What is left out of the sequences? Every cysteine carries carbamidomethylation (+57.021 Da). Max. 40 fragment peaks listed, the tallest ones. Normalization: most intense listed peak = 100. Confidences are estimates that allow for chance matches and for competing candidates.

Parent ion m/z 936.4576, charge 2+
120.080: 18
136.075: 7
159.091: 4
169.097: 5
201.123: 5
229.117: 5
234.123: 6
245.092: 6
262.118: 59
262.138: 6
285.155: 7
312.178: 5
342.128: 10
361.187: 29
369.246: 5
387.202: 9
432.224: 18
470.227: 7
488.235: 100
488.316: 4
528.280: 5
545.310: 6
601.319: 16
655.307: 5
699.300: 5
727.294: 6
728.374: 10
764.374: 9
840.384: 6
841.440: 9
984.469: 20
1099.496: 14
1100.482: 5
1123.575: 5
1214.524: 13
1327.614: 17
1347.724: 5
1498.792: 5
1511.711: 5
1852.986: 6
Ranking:
1. FNVAILDN[+0.9840]GYYLPEDK: very strong
Elemental formula: C87H126N18O28
Share of listed intensity explained: 81%
Backbone bonds with an ion: 11 of 15
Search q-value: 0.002
Measured neutral mass: 1870.901 Da
Stretches of unproven order: F1-N2, G9-Y10, P13-E14, D15-K16
Labelled peaks:
120.080: 18 <Imm-F>
136.075: 7 <Imm-Y>
159.091: 4 <n/a>
169.097: 5 <n/a>
201.123: 5 <internal LD-CO>
229.117: 5 <internal LD>
234.123: 6 <a_2>
245.092: 6 <b_2-NH3>
262.118: 59 <b_2>
262.138: 6 <y_2>
285.155: 7 <internal NVA>
312.178: 5 <n/a>
342.128: 10 <internal PED>
361.187: 29 <b_3>
369.246: 5 <n/a>
387.202: 9 <n/a>
432.224: 18 <b_4>
470.227: 7 <y_4-H2O>
488.235: 100 <y_4>
488.316: 4 <n/a>
528.280: 5 <b_5-NH3>
545.310: 6 <b_5>
601.319: 16 <y_5>
655.307: 5 <y_11-H2O++>
699.300: 5 <n/a>
727.294: 6 <n/a>
728.374: 10 <n/a>
764.374: 9 <y_6>
840.384: 6 <n/a>
841.440: 9 <n/a>
984.469: 20 <y_8>
1099.496: 14 <y_9>
1100.482: 5 <n/a>
1123.575: 5 <n/a>
1214.524: 13 <y_10>
1327.614: 17 <y_11>
1347.724: 5 <n/a>
1498.792: 5 <n/a>
1511.711: 5 <y_13>
1852.986: 6 <n/a>

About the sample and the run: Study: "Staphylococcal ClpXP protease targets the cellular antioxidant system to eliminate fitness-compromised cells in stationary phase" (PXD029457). The sample analysed here came from Staphylococcus aureus. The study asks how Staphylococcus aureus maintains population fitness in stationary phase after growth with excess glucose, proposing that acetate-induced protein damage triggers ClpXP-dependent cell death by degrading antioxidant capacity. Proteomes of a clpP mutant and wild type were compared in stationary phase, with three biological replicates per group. The digestion used trypsin. Measurements were performed with Orbitrap Fusion Lumos as the instrument.